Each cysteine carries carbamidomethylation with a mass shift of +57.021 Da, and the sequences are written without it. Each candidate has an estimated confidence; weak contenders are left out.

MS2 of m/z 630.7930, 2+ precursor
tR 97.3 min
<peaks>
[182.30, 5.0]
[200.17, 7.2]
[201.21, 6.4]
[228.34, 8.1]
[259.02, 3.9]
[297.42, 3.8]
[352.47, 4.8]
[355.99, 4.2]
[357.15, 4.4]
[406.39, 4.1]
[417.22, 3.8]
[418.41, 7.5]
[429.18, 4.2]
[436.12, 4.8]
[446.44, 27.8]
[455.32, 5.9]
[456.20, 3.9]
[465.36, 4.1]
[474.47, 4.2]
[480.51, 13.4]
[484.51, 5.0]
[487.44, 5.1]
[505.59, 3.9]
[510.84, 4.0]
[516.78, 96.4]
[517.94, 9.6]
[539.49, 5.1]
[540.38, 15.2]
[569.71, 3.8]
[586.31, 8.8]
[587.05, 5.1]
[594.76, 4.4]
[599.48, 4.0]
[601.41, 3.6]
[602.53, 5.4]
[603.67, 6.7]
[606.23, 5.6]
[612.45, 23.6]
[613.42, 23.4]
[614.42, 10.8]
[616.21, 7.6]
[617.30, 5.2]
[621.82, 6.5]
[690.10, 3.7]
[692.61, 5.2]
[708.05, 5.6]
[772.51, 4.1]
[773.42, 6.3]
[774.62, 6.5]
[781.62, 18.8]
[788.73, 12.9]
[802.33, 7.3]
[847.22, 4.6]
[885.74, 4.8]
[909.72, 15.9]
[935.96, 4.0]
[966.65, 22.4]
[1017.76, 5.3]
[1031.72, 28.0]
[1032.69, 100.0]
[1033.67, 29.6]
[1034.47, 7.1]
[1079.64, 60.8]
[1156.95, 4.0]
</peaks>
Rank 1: EEDLFFQGIY - confident
PTMs: none | Calculated monoisotopic mass: 1259.5710 Da | Error: +0.3 ppm | Share of listed intensity explained: 20% | Cleavages seen: 5 of 9 | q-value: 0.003 | Source protein: Porin (MXAN_5855, Q1D031) | Organism: Myxococcus xanthus | Observed mass: 1259.571 Da
Peaks accounted for:
m/z 182.30: y1
m/z 352.47: y3
m/z 480.51: y4
m/z 487.44: b4
m/z 774.62: y6
m/z 781.62: b6
m/z 909.72: b7
m/z 966.65: b8
m/z 1079.64: b9

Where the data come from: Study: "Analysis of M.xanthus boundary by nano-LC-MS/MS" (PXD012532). organism=Myxococcus xanthus DK 1622. Sample conditions: strain: DK1622; material: colony cells from interaction zone; medium: CTT agar (1.5%); pairing: wild type with wild type (non-boundary); genotype: wild type. For digestion, trypsin was used. The instrument in this experiment was LTQ Orbitrap Velos; ions were fragmented by CID. The fragment scans are low resolution (about ±0.5 m/z).